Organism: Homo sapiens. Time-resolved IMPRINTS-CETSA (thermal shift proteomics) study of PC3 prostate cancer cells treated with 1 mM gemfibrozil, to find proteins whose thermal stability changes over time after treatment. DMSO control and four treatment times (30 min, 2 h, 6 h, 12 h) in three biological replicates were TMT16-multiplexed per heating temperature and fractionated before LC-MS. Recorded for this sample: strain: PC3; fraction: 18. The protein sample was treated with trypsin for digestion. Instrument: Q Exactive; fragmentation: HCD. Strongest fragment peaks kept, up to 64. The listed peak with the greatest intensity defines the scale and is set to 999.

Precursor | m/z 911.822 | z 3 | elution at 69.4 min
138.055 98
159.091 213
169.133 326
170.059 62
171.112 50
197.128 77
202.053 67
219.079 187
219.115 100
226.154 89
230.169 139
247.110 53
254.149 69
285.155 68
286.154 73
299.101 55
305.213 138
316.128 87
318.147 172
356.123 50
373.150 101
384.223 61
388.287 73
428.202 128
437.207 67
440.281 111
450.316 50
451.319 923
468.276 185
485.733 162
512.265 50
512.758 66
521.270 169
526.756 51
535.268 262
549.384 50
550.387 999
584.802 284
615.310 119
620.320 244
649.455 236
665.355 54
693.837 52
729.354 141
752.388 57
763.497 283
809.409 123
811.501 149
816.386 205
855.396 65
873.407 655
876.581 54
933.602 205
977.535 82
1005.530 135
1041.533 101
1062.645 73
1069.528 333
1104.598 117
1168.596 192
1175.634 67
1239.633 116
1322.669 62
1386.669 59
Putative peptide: [+304.2071]-YM[+15.9949]NSGPVVAM[+15.9949]VWEGLNVVK[+304.2071] (high, 99%)
Mods: a TMTpro tag on the N-terminus, oxidation on M2, oxidation on M10 and a TMTpro tag on K19; Monoisotopic mass: 2732.4527 Da; Bonds covered: 16 of 18; Observed mass: 2732.444 Da; Residues whose order the peaks leave open: P6-V7, V11-W12
Assignments: 159.091 (imm W), 169.133 (internal PV-CO), 171.112 (internal VA), 197.128 (internal PV), 219.079 (internal AM[+15.9949]), 219.115 (internal M[+15.9949]V-CO), 247.110 (internal M[+15.9949]V), 254.149 (internal GPV), 285.155 (internal GLN), 286.154 (internal VW), 305.213 (intact tag), 316.128 (internal WE), 318.147 (internal VAM[+15.9949]), 373.150 (internal WEG), 384.223 (internal GLNV), 440.281 (a1), 451.319 (y1), 468.276 (b1), 550.387 (y2), 615.310 (b2), 649.455 (y3), 665.355 (b3-CH4SO), 729.354 (b3), 752.388 (b4-CH4SO), 763.497 (y4), 809.409 (b5-CH4SO), 816.386 (b4), 855.396 (b5-H2O), 873.407 (b5), 876.581 (y5), 933.602 (y6), 1005.530 (b7-CH4SO), 1041.533 (a7), 1062.645 (y7), 1069.528 (b7), 1104.598 (b8-CH4SO), 1168.596 (b8), 1175.634 (b9-CH4SO), 1239.633 (b9), 1322.669 (b10-CH4SO), 1386.669 (b10)